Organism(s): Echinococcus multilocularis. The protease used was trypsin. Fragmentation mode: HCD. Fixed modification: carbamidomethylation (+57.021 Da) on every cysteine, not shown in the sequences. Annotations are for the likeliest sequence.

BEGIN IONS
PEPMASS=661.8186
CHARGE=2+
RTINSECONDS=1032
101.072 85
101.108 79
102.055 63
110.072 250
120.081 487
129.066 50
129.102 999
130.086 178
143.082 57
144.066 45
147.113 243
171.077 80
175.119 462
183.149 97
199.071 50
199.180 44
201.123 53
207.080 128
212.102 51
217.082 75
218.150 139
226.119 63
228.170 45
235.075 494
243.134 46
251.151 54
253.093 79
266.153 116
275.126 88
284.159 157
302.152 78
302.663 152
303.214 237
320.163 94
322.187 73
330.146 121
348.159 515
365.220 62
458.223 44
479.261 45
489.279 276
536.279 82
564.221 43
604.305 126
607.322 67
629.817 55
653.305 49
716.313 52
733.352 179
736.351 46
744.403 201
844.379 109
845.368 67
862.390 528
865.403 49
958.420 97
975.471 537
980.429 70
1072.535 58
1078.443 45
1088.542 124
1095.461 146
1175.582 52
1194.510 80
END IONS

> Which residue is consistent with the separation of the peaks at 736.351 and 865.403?
The peaks are 129.052 apart, matching glutamate (E) with residue mass 129.043.

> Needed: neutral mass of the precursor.
That works out to 1321.623 Da: (m/z − 1.00728) × 2.

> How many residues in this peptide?
The peptide is 12 residues long.

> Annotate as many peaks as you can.
a1 = 101.108; immonium E = 102.055; immonium F = 120.081; y1-H2O = 129.102; y1-NH3 = 130.086; y1 = 147.113; y2-NH3 = 201.123; y2 = 218.150; b2 = 228.170; y3 = 365.220; b4 = 458.223; y4 = 479.261; y5 = 536.279; y6 = 607.322; prec-NH3++ = 653.305; b6 = 716.313; y7 = 736.351; b8 = 844.379; y8 = 865.403; b9 = 958.420; y9 = 980.429; y10-NH3 = 1078.443; y10 = 1095.461; y11 = 1194.510

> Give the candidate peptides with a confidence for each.
KVDDEEAGNFAK (highly likely, 90%)

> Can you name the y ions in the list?
y1, y2, y3, y4, y5, y6, y7, y8, y9, y10 and y11.

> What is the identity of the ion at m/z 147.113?
You are looking at y1 at m/z 147.113, which corresponds to the last residue (K), charge 1+.